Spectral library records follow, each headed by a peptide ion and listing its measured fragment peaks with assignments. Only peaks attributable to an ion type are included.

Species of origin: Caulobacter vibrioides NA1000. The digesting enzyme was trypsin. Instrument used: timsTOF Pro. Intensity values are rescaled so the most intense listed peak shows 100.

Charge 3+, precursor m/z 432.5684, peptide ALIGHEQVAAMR
{308.17, 12} = IGH internal; {377.20, 23} = y3; {437.21, 14} = IGHE internal
{448.23, 57} = y4; {452.19, 15} = GHEQ internal; {491.23, 12} = y9-17^2
{499.74, 36} = y9^2; {547.30, 68} = y5; {603.82, 12} = y11-18^2
{658.34, 30} = y6-17; {675.36, 100} = y6; {786.38, 40} = y7-18
{804.41, 100} = y7; {941.46, 72} = y8
Confidence in the match: secure, 99%

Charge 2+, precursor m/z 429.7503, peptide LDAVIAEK
{229.12, 15} = b2; {258.14, 30} = y2-18; {276.15, 36} = y2
{286.14, 14} = DAV internal; {300.15, 12} = b3; {347.19, 50} = y3
{399.22, 28} = b4; {442.26, 8} = y4-18; {460.28, 94} = y4
{559.35, 41} = y5; {630.38, 71} = y6; {745.41, 100} = y7
Confidence in the match: secure, 99%

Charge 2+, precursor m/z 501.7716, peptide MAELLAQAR
{201.09, 2} = AE internal; {314.17, 5} = AEL internal; {332.13, 26} = b3
{336.21, 3} = y6^2; {357.19, 3} = y3-17; {374.22, 9} = y3
{428.23, 6} = y4-17; {445.21, 14} = b4; {445.25, 80} = y4
{541.31, 6} = y5-17; {558.34, 100} = y5; {654.39, 3} = y6-17
{671.42, 74} = y6; {782.45, 15} = y7-18; {800.46, 54} = y7
{853.48, 2} = y8-18; {871.50, 54} = y8
Confidence in the match: secure, 99%

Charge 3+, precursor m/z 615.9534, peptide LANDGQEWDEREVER
{409.21, 20} = y6^2; {466.73, 9} = y7^2; {532.27, 8} = y4
{559.77, 10} = y8^2; {624.30, 7} = y9^2; {765.83, 6} = y12-17^2
{817.42, 8} = y6; {831.36, 37} = y13^2; {831.86, 71} = y13^2 M+1
{1432.65, 100} = y11; {1547.67, 52} = y12; {1644.70, 18} = y13-17
{1714.72, 45} = y14-18; {1732.76, 77} = y14
Confidence in the match: secure, 99%

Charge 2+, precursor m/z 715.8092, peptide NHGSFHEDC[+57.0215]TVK
{252.11, 7} = b2; {309.13, 3} = b3; {396.16, 3} = b4
{507.26, 4} = y4; {525.23, 2} = b5-18; {542.70, 2} = b9^2
{584.22, 1} = b10-18^2; {590.26, 3} = y10^2; {633.76, 2} = b11-18^2
{680.28, 2} = b6; {751.33, 1} = y6; {809.33, 2} = b7
{888.39, 2} = y7; {1179.51, 10} = y10; {1267.49, 1} = b11-17
{1284.51, 2} = b11; {1316.57, 10} = y11; {1430.61, 100} = precursor
Confidence in the match: secure, 99%